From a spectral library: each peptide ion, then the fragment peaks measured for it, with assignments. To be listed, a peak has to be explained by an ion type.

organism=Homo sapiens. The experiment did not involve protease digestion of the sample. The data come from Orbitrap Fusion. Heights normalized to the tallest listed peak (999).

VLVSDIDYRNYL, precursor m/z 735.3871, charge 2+
• 136.076[26] <Imm-Y>
• 185.165[84] <a2>
• 213.160[81] <b2>
• 629.312[19] <y10 2+>
• 726.874[31] <prec-NH3 2+>
• 728.376[111] <y5>
• 843.403[52] <y6>
• 956.486[30] <y7>
• 1071.514[52] <y8>
• 1158.546[227] <y9>
• 1257.614[175] <y10>
• 1338.673[78] <b11>
• 1370.688[14] <y11>
• 1469.766[999] <prec>
Confidence: 0.99